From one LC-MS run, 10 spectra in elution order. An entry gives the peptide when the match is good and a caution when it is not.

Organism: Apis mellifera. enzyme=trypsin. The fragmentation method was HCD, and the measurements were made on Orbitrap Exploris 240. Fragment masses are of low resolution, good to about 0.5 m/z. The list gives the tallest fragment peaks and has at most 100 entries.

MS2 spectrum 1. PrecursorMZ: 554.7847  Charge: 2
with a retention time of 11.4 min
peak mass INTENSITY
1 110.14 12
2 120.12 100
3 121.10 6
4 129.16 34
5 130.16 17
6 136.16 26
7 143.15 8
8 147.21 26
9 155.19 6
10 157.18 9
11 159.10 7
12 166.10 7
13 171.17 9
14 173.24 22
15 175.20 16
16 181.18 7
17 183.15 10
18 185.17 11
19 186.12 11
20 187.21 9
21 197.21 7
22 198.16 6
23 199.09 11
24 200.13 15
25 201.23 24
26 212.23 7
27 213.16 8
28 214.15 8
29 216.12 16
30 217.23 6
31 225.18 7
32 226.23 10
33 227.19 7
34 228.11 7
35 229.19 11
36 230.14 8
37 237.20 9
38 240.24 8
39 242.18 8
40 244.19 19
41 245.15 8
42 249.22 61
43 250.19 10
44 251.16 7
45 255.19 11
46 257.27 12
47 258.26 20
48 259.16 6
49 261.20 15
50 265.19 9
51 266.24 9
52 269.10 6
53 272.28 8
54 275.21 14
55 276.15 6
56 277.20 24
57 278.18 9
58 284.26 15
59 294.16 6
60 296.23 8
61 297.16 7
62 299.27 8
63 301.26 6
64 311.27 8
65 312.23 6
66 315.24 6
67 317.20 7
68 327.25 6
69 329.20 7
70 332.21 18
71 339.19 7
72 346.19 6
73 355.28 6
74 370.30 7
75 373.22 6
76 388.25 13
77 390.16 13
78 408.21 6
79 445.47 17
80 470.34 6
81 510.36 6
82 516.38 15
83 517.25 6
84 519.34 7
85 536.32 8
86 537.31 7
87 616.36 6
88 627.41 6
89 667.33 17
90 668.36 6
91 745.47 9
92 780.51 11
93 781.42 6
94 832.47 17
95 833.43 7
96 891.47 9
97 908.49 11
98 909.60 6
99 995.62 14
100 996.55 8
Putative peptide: FESTQALANK (confidence 98%)
Formula: C48H77N13O17
Theoretical neutral mass: 1107.5560 Da
Intensity explained: 24%
Bonds covered: 7 of 9
Fragment annotation: 129.16 (y1-H2O) | 147.21 (y1) | 244.19 (y2-NH3) | 249.22 (a2) | 261.20 (y2) | 277.20 (b2) | 315.24 (y3-NH3) | 332.21 (y3) | 346.19 (b3-H2O) | 445.47 (y4) | 516.38 (y5) | 517.25 (y5 isotope) | 627.41 (y6-NH3) | 745.47 (y7) | 832.47 (y8) | 833.43 (y8 isotope)

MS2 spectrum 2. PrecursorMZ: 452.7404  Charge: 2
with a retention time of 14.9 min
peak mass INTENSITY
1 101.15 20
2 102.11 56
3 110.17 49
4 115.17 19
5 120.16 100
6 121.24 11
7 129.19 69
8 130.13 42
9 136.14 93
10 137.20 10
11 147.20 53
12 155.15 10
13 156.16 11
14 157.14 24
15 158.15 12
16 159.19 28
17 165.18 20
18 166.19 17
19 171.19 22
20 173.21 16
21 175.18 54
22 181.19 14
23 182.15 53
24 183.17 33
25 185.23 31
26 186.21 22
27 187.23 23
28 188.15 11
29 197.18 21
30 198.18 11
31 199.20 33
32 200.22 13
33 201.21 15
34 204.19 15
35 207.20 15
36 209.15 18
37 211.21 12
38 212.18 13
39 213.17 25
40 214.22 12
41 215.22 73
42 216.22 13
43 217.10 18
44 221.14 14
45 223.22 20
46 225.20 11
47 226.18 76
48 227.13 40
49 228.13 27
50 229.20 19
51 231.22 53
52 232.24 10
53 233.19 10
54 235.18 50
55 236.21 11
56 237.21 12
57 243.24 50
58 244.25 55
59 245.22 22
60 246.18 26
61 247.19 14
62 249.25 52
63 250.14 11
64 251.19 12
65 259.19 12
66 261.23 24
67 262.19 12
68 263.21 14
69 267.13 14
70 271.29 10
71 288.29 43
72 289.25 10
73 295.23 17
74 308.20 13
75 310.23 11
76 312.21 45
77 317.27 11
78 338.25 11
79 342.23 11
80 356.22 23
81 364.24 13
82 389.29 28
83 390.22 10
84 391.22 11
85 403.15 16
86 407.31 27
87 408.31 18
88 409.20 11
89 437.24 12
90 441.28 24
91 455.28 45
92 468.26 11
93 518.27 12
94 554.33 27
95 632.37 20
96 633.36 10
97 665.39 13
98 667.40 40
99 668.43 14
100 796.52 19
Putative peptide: unidentified

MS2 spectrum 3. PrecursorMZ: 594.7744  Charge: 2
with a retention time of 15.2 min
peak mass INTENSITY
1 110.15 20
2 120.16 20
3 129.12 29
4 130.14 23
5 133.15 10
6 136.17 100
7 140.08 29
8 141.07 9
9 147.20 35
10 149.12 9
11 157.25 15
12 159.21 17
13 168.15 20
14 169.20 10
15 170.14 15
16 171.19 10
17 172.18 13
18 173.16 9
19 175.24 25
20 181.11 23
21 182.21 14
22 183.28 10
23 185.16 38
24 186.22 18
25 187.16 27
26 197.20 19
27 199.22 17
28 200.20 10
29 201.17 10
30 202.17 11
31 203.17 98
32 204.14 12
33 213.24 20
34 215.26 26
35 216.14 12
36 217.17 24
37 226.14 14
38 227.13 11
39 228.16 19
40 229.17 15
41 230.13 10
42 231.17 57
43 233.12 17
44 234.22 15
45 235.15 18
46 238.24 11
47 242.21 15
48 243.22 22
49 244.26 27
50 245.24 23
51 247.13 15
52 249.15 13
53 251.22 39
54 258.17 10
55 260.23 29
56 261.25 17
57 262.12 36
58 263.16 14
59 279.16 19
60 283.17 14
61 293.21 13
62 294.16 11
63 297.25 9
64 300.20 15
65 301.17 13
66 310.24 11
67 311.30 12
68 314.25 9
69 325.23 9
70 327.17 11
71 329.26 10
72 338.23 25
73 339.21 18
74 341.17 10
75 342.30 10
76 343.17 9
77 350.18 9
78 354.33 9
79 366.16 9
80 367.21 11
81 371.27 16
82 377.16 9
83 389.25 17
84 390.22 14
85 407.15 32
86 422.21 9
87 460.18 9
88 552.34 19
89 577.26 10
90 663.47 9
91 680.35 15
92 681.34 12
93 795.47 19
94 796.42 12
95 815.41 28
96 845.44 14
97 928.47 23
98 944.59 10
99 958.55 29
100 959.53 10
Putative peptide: TEYDQYELK (confidence 99%)
Formula: C53H77N11O20
Theoretical neutral mass: 1187.5346 Da
Intensity explained: 28%
Bonds covered: 7 of 8
Fragment annotation: 129.12 (y1-H2O) | 136.17 (immonium Y) | 147.20 (y1) | 203.17 (a2) | 213.24 (b2-H2O) | 231.17 (b2) | 242.21 (y2-H2O) | 260.23 (y2) | 366.16 (a3) | 389.25 (y3) | 552.34 (y4) | 680.35 (y5) | 795.47 (y6) | 796.42 (y6 isotope) | 958.55 (y7) | 959.53 (y7 isotope)

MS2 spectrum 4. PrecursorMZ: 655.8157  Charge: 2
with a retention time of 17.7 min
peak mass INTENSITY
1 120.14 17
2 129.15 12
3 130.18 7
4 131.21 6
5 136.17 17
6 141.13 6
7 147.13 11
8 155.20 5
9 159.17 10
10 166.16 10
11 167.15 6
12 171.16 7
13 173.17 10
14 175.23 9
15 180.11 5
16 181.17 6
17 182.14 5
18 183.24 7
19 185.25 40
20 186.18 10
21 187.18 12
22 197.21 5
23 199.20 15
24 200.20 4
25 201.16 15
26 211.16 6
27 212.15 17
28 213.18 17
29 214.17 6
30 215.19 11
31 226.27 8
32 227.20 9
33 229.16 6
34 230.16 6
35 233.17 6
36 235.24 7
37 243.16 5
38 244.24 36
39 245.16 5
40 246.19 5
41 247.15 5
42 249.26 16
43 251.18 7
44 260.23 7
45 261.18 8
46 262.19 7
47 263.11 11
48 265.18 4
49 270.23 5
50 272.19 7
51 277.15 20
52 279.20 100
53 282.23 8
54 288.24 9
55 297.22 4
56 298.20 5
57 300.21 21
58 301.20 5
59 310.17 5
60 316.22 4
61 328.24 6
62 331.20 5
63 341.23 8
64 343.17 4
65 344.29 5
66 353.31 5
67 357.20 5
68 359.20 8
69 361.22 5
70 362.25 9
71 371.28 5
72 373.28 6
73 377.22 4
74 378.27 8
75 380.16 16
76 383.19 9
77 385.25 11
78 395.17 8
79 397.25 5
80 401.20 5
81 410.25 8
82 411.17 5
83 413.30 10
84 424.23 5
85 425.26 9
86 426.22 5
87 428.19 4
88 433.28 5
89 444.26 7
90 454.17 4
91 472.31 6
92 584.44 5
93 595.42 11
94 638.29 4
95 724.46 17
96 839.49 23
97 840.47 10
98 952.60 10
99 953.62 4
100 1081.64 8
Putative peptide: ASAEIDEGLYSR (confidence 98%)
Formula: C55H87N15O22
Theoretical neutral mass: 1309.6150 Da
Intensity explained: 24%
Bonds covered: 8 of 11
Fragment annotation: 136.17 (immonium Y) | 141.13 (b2-H2O) | 159.17 (b2) | 175.23 (y1) | 212.15 (b3-H2O) | 244.24 (y2-H2O) | 331.20 (a4) | 341.23 (b4-H2O) | 359.20 (b4) | 425.26 (y3) | 444.26 (a5) | 454.17 (b5-H2O) | 472.31 (b5) | 595.42 (y5) | 724.46 (y6) | 839.49 (y7) | 840.47 (y7 isotope) | 952.60 (y8) | 953.62 (y8 isotope) | 1081.64 (y9)

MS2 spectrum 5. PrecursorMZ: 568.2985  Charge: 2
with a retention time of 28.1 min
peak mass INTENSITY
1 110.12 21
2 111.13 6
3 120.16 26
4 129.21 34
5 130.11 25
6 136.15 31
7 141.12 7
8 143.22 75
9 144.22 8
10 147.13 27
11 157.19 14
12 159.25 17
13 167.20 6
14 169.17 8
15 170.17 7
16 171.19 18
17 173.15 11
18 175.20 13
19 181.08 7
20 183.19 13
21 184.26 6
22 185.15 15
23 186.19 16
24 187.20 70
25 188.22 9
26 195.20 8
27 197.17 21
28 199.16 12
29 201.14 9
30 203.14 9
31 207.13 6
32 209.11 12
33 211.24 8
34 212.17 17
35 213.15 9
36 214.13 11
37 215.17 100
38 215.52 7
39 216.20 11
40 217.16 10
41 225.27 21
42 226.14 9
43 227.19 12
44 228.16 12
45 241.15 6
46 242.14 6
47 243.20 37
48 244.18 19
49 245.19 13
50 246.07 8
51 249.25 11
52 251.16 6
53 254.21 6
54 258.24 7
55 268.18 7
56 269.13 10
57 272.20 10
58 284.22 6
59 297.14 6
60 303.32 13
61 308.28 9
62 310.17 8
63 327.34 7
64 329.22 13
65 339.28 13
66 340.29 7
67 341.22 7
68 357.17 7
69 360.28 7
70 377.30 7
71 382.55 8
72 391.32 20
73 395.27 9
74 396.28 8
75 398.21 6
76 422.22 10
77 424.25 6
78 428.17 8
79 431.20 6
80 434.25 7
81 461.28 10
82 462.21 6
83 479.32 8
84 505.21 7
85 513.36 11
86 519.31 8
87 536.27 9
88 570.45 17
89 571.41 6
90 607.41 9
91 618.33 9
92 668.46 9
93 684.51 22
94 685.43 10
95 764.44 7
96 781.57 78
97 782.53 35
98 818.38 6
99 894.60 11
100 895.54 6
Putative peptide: no peptide assigned

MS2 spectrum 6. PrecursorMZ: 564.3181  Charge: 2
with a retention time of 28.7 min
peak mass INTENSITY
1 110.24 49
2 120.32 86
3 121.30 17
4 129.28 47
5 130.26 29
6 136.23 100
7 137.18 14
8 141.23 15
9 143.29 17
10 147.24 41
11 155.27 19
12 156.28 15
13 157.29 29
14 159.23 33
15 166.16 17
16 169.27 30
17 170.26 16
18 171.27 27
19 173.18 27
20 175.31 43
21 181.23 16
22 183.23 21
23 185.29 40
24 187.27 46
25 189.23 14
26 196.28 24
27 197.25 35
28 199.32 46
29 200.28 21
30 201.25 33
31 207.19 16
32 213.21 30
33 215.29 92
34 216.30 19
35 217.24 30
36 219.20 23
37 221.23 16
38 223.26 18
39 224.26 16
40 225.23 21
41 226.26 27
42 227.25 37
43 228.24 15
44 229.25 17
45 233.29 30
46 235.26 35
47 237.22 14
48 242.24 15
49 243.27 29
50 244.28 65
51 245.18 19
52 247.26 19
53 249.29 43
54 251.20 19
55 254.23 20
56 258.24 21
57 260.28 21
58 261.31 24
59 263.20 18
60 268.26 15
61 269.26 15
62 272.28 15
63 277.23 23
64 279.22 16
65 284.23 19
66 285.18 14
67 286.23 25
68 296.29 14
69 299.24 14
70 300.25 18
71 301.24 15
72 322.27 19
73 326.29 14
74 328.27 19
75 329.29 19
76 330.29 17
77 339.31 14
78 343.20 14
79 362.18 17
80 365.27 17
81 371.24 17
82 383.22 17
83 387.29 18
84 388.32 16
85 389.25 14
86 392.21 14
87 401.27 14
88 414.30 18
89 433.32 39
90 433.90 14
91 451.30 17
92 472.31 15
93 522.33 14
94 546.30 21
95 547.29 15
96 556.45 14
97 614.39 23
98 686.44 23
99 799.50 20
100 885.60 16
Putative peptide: EIASLAEGLPK (confidence 85%); else other (confidence 15%)
Formula: C50H86N12O17
Theoretical neutral mass: 1126.6234 Da
Intensity explained: 18%
Bonds covered: 6 of 10
Fragment annotation: 129.28 (y1-H2O) | 147.24 (y1) | 215.29 (a2) | 225.23 (b2-H2O) | 243.27 (b2) | 244.28 (y2) | 286.23 (a3) | 296.29 (b3-H2O) | 339.31 (y3-H2O) | 383.22 (b4-H2O) | 401.27 (b4) | 414.30 (y4) | 614.39 (y6) | 885.60 (y9)

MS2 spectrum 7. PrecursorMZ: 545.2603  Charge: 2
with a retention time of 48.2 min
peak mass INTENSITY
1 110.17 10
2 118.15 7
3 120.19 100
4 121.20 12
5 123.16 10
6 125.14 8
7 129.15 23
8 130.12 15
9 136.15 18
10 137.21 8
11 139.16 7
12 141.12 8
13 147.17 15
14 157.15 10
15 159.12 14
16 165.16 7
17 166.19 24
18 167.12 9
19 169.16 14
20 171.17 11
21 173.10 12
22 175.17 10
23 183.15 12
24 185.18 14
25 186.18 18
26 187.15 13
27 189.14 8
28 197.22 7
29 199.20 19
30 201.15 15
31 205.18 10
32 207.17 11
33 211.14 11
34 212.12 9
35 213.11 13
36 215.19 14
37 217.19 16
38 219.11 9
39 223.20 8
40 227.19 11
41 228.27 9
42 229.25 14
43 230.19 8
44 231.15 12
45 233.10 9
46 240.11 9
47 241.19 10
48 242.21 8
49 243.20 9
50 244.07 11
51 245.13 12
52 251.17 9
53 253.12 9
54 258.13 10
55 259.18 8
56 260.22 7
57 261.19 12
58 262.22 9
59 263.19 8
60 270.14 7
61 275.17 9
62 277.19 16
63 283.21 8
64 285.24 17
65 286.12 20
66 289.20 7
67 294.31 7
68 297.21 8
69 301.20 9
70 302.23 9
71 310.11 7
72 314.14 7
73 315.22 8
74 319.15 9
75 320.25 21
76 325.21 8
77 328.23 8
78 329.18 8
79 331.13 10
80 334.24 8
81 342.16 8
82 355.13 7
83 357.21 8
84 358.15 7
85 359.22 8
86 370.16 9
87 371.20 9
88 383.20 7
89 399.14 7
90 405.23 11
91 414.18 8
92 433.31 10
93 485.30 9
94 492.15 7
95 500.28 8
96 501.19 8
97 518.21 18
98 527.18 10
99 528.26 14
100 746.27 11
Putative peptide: unidentified

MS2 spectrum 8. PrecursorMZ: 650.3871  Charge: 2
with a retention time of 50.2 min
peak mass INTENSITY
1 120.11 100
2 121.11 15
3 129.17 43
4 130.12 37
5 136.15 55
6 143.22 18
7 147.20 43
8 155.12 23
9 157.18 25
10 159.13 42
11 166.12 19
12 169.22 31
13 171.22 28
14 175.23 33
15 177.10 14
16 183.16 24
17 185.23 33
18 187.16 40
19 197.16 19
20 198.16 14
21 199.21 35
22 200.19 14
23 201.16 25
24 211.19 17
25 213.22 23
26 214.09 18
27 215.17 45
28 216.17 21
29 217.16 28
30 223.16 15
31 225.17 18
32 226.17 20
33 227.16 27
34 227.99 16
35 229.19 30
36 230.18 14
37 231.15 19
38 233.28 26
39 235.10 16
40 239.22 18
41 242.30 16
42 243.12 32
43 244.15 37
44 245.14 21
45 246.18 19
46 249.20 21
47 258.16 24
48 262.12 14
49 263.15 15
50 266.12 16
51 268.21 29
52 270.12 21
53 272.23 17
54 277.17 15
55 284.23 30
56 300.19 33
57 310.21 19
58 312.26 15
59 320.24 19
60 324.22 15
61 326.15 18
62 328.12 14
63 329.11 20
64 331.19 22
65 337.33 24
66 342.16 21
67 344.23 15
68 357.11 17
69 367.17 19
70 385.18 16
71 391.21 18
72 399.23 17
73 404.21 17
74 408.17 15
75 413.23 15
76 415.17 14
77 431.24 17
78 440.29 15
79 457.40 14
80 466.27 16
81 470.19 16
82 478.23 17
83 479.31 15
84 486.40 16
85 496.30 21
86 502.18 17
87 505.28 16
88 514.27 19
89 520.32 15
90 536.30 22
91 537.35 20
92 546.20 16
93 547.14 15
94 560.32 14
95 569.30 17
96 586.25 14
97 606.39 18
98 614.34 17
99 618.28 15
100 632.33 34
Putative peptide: IGIVEAVLTWAK (confidence 50%); else other (confidence 50%)
Fragment annotation: 129.17 (y1-H2O) | 143.22 (a2) | 147.20 (y1) | 159.13 (immonium W) | 171.22 (b2) | 284.23 (b3) | 404.21 (y3) | 505.28 (y4)

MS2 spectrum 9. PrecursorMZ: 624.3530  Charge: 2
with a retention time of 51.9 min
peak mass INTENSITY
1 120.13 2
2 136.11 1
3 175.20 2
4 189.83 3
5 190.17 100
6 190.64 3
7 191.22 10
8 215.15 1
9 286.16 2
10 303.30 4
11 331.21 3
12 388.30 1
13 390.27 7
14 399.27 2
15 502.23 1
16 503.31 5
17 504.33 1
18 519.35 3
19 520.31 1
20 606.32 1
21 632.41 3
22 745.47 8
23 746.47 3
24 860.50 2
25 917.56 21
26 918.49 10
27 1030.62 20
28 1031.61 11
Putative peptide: no confident match

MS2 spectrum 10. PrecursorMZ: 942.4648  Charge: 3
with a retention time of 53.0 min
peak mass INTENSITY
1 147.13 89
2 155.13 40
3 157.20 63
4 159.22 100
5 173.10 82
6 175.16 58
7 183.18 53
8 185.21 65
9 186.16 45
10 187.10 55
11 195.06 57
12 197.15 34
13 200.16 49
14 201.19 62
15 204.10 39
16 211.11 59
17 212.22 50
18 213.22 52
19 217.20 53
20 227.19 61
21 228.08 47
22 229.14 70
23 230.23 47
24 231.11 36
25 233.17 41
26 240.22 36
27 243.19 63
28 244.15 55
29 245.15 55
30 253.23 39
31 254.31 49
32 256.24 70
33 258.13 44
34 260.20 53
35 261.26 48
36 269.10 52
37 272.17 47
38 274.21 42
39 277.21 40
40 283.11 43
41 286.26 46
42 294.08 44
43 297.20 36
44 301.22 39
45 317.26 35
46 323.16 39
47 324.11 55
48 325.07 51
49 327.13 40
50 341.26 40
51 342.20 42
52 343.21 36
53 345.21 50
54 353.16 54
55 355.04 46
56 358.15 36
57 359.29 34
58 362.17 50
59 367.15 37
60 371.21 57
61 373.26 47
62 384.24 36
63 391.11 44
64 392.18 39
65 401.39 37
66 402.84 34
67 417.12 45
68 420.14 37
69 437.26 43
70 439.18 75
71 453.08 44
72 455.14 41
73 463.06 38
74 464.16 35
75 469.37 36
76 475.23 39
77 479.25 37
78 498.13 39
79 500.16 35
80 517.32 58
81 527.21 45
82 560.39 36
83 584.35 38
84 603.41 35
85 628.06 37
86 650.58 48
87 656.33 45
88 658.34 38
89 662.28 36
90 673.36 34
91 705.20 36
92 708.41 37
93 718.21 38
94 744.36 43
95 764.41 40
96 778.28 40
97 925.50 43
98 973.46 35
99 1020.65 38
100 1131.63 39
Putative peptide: unknown